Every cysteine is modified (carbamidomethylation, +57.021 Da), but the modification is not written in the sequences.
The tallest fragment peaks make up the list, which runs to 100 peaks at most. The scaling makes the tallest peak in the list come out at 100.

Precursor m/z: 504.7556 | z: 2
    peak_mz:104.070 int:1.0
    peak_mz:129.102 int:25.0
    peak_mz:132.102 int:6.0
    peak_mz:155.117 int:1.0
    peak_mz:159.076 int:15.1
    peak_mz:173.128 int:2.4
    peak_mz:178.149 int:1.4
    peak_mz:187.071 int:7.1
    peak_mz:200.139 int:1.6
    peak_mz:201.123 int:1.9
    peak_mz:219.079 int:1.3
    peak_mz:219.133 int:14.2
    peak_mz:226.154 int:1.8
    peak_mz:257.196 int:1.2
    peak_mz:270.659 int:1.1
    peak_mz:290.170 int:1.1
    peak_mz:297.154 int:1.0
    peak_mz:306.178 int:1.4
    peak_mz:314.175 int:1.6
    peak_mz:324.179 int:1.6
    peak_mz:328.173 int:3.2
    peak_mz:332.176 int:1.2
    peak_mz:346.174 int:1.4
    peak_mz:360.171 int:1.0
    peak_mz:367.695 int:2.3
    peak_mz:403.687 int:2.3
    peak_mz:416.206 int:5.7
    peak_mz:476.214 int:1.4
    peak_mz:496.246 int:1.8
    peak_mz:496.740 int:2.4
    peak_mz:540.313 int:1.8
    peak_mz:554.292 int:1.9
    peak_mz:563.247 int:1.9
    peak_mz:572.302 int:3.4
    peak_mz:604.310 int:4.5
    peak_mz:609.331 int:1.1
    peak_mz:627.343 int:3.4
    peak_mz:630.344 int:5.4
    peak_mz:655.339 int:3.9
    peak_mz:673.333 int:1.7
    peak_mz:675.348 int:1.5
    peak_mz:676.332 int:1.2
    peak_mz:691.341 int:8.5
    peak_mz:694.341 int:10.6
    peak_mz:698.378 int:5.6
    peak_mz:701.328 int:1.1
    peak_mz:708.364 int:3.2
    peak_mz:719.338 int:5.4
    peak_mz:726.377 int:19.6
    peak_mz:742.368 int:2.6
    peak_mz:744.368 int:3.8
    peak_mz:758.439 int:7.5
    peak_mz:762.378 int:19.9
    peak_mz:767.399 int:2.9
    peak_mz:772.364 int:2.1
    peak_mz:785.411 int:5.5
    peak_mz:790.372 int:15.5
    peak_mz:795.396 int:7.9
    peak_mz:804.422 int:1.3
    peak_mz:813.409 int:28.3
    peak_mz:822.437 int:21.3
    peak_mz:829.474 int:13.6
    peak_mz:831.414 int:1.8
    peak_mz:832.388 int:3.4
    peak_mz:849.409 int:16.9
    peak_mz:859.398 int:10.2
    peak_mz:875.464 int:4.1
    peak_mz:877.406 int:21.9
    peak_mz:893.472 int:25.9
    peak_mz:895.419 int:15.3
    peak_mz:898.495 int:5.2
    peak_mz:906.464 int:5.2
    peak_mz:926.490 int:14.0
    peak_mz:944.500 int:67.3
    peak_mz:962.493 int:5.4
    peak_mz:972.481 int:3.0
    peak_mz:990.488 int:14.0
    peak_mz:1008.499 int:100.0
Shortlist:
1) DAKKEM[+15.9949]ASL (firm, 99%)
Share of listed intensity explained: 62%
From protein: Protein diaphanous homolog 1 (DIAPH1, O60610)
Residues: 557-565
What each peak is:
y1: 132.102
a2: 159.076
b2: 187.071
y2-H2O: 201.123
y2: 219.133
y3: 290.170
b3-H2O: 297.154
b6++: 360.171
internal KEM[+15.9949]A: 476.214
b5-H2O: 554.292
b5: 572.302
y6-CH4SO: 630.344
b6-CH4SO: 655.339
y6-H2O: 676.332
a6: 691.341
y6: 694.341
b6-H2O: 701.328
b6: 719.338
b7-CH4SO: 726.377
y7-CH4SO: 758.439
a7: 762.378
b7-H2O: 772.364
b7: 790.372
y7-H2O: 804.422
b8-CH4SO: 813.409
y7: 822.437
y8-CH4SO: 829.474
a8: 849.409
b8-H2O: 859.398
y8-H2O: 875.464
b8: 877.406
y8: 893.472
p: 1008.499

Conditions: Sample conditions: organism: Homo sapiens infected with Mycobacterium bovis BCG; strain: THP-1; material: macrophage-like cells (PMA-differentiated); treatment: infection with BCG-GFP; extract: HLA class I-bound peptides (W6/32 immunoprecipitation); fraction: pooled odd HPLC fractions. Keep in mind that nobody digested this sample with a protease before measuring it. For these measurements the instrument was Orbitrap Fusion Lumos.